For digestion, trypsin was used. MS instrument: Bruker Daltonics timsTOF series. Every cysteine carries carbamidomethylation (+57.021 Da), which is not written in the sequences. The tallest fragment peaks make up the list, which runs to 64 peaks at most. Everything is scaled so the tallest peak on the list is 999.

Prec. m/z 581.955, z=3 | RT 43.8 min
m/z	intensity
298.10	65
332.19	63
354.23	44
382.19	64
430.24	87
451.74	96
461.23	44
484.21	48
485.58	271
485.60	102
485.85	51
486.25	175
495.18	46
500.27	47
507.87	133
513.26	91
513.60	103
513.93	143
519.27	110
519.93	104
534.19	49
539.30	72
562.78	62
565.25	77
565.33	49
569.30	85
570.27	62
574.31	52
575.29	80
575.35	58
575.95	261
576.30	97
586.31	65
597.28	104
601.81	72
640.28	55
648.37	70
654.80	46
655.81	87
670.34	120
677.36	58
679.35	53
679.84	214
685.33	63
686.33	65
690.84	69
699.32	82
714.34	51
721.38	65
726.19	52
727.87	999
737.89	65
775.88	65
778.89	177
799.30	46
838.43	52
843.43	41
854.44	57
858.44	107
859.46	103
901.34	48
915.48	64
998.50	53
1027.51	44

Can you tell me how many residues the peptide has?
16 residues in total.

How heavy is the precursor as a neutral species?
1742.843 Da = 3 × (m/z − 1.00728).

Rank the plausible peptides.
* GMTPGEAEIHFLENAK: confident, 99%

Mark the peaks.
332.19 y_3+; 461.23 y_4+; 485.58 y_13+++; 574.31 y_5+; 575.95 precursor-H2O+++; 586.31 y_10++; 597.28 int(PGEAEI); 670.34 y_12-H2O++; 679.35 y_12++; 721.38 y_6+; 727.87 y_13++; 858.44 y_7+